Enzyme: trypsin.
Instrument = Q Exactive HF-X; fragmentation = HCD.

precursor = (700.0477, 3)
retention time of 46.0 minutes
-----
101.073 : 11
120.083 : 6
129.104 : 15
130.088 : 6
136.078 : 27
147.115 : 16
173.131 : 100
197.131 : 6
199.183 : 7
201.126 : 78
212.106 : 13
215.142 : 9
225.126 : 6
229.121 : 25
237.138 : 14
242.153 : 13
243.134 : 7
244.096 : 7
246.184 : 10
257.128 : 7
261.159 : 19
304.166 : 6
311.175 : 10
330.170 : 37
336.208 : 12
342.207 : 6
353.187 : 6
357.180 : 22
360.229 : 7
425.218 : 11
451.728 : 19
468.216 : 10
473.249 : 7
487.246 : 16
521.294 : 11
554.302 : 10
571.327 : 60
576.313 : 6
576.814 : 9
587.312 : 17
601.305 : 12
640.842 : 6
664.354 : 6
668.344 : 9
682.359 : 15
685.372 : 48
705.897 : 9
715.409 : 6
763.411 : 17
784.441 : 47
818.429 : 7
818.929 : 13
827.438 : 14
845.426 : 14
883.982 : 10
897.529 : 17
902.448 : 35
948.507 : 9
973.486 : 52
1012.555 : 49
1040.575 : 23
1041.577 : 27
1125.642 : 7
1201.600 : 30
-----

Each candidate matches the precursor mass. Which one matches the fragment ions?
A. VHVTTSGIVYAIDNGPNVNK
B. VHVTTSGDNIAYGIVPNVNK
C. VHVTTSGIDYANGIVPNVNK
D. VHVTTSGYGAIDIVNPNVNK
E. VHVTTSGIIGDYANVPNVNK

Chosen: D (VHVTTSGYGAIDIVNPNVNK). In terms of matched b and y ions, the counts are 7 for A, 7 for B, 7 for C, 19 for D and 8 for E.

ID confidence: 99%
Peak identities:
ion	m/z
y(1)-H2O	129.104
y(1)-NH3	130.088
imm Y	136.078
y(1)	147.115
internal VT-CO	173.131
internal VT	201.126
internal NP	212.106
internal ID	229.121
b(2)	237.138
internal GAI	242.153
y(2)	261.159
b(6)-H2O²⁺	304.166
internal VNP	311.175
b(3)	336.208
internal IDI	342.207
internal GAID	357.180
y(3)	360.229
internal VNPN	425.218
b(9)²⁺	451.728
b(10)²⁺	487.246
y(5)-NH3	554.302
y(5)	571.327
b(12)²⁺	601.305
b(7)-H2O	664.354
y(6)-NH3	668.344
b(7)	682.359
y(6)	685.372
y(7)	784.441
b(8)	845.426
y(8)	897.529
b(9)	902.448
b(10)	973.486
y(9)	1012.555
y(10)	1125.642
b(12)	1201.600